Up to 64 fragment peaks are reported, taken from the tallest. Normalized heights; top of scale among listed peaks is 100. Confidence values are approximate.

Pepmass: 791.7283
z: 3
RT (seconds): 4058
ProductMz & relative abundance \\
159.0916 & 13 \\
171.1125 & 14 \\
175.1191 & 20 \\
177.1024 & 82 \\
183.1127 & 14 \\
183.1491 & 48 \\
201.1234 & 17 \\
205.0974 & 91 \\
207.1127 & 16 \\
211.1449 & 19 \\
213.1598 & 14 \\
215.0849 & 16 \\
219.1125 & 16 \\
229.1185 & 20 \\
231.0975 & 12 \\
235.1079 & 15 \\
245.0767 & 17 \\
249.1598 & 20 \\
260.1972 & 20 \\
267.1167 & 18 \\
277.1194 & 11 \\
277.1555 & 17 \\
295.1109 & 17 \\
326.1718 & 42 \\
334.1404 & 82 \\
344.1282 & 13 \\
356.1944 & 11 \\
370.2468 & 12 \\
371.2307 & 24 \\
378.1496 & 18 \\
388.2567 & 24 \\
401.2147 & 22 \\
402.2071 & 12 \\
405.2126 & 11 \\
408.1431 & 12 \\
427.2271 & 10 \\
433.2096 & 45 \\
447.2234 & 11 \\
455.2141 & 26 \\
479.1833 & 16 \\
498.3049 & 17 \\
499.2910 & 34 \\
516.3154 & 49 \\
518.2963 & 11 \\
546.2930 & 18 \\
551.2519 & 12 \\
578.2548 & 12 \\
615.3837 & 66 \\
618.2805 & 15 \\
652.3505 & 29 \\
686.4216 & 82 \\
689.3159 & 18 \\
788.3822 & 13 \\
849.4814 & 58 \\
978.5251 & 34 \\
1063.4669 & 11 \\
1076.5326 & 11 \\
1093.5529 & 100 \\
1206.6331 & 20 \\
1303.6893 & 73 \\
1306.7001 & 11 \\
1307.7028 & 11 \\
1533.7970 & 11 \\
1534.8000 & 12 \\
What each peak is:
mz,ion
260.1972,y2
388.2567,y3
516.3154,y4
615.3837,y5
686.4216,y6
849.4814,y7
978.5251,y8
1093.5529,y9
1206.6331,y10
1303.6893,y11
652.3505,y11++
205.0974,b2
334.1404,b3
433.2096,b4
546.2930,b5
370.2468,y3-H2O
371.2307,y3-NH3
498.3049,y4-H2O
499.2910,y4-NH3
1076.5326,y9-NH3
177.1024,a2
405.2126,a4
518.2963,a5
171.1125,internal AV
183.1491,internal PI-CO
201.1234,internal EV-CO
207.1127,internal YA-CO
211.1449,internal PI
213.1598,internal VL
229.1185,internal EV
231.0975,internal TE
235.1079,internal YA
245.0767,internal DE
249.1598,internal LY-CO
267.1167,internal YM-CO
277.1194,internal FE
277.1555,internal LY
295.1109,internal YM
326.1718,internal PID
356.1944,internal VQQ
408.1431,internal DEY
427.2271,internal AVQQ
455.2141,internal EPID
618.2805,internal PIDEY
689.3159,internal PIDEYA
Match: GFEVLYMTEPIDEYAVQQLK
Reliability: secure
PTMs: none; Monoisotopic mass: 2372.1610 Da; Matched intensity: 84%; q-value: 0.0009; Observed mass: 2372.163 Da; Order taken from the database: G1-F2, Y6-E9, L19-K20

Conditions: Sample conditions: organism: Pseudodiploria clivosa; material: coral nubbin (tissue with skeleton). Protease for the digest: trypsin. Measured on Orbitrap Fusion Lumos.